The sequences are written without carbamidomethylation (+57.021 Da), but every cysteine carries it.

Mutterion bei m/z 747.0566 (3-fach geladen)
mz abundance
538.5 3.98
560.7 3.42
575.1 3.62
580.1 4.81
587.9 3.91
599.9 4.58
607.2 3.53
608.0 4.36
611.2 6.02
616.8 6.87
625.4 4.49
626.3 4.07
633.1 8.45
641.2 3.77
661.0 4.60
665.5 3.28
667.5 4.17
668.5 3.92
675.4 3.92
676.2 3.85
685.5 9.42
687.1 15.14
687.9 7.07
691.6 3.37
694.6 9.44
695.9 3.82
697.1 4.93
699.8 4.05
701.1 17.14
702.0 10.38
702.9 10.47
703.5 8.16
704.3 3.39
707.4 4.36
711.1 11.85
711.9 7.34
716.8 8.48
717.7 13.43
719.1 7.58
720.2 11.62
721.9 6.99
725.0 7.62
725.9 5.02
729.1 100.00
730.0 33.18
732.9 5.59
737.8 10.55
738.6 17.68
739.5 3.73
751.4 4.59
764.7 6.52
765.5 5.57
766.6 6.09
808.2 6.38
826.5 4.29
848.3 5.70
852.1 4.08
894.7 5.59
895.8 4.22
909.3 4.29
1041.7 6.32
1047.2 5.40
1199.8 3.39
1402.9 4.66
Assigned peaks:
625.4 → y5
738.6 → y6
1041.7 → y9
707.4 → y12²⁺
826.5 → b7
1402.9 → b12
739.5 → y6 isotope
Candidate peptides:
1. LFYLAM[Oxidation]APQFFGVISDYLK, 0.90
Elemental formula: C110H159N21O27S; Calculated mass: 2238.1435 Da; Precursor mass error: +2.0 ppm; Neutral mass: 2238.148 Da

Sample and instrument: This sample is of Staphylococcus aureus origin. Albumin-bead pull-down of bacterial protein extracts; SDS-PAGE, 5 gel slices per lane, in-gel trypsin digestion; nano reverse-phase C18 LC-MS/MS on LTQ-Orbitrap Elite, data-dependent top-6, label-free quantification. Conditions of this sample: genotype: wild type; treatment: albumin bait; extract: albumin pull-down. enzyme=trypsin. MS/MS on LTQ Orbitrap Elite, fragmentation by CID. Expect fragment mass errors of up to 0.5 m/z.